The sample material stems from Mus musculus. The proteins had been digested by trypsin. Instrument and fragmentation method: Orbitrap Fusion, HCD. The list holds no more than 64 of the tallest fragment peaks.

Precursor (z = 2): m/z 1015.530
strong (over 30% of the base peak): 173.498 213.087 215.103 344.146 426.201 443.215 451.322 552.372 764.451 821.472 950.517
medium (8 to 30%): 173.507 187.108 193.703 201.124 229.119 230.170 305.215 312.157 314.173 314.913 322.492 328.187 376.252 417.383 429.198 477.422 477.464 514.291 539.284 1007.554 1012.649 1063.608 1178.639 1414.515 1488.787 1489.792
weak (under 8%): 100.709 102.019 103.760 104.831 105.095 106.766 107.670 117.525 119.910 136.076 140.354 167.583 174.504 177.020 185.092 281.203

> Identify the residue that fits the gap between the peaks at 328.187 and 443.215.
That is a gap of 115.028, so it matches aspartate (D) (residue mass 115.027).

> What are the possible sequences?
VDIDVPDVNIEGPDTK[TMTpro], secure, 99%

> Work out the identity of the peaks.
185.092 (internal PD-CO), 187.108 (a2), 201.124 (internal DI-CO), 213.087 (internal PD), 215.103 (b2), 229.119 (internal DI), 305.215 (cleaved tag), 312.157 (internal DVP), 328.187 (b3), 344.146 (internal DID), 426.201 (internal PDVN), 443.215 (b4), 451.322 (y1), 539.284 (internal PDVNI), 552.372 (y2), 764.451 (y4), 821.472 (y5), 950.517 (y6), 1063.608 (y7), 1488.787 (y11), 1489.792 (y11 isotope)

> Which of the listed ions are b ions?
b2, b3 and b4.

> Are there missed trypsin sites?
No missed sites.